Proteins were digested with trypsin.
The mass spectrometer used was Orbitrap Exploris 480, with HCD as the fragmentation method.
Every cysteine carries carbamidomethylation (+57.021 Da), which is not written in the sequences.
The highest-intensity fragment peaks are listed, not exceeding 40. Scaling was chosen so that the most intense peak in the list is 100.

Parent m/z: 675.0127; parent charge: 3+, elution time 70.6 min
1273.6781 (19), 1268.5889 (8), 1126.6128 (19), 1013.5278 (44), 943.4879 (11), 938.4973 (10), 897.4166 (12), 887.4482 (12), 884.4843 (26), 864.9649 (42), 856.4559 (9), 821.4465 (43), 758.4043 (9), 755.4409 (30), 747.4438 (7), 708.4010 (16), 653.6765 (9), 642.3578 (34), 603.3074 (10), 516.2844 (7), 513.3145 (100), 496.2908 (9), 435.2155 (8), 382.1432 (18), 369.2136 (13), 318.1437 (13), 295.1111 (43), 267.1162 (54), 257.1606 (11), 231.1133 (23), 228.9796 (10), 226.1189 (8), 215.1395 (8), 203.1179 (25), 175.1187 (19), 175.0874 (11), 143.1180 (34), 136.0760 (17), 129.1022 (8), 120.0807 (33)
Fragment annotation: y1 +R = 175.1187, y4 +PQI = 513.3145, y4²⁺ = 257.1606, y5 +E = 642.3578, y6 +I = 755.4409, y7 +E = 884.4843, y8 +E = 1013.5278, y9 +I = 1126.6128, y10 +F = 1273.6781, y11²⁺ +K[+14.0157] = 708.4010, y13²⁺ +PE = 821.4465, y14²⁺ +S = 864.9649, y15²⁺ +F = 938.4973, b2 +M[+15.9949]F = 295.1111, b3 +S = 382.1432, b7 = 897.4166, b10 +IEE = 1268.5889, y4-NH3 = 496.2908, y14-NH3²⁺ = 856.4559, b2-CH4SO = 231.1133, b3-CH4SO = 318.1437, a2 = 267.1162, precursor-CH4SO³⁺ = 653.6765, int PQ = 226.1189, int PEK[+14.0157] = 369.2136, int PEK[+14.0157]F = 516.2844, int PEK[+14.0157]FIE = 758.4043, immonium F = 120.0807
Likeliest peptide: M[+15.9949]FSPEK[+14.0157]FIEEIEPQIR
Probability: 0.85
Lower-ranked matches: none
Modified residues: oxidation on M1 and methylation on K6
Calculated mass: 2022.0132 Da
Precursor error: +1.5 ppm
Explained intensity: 81%
Bond coverage: 12 of 15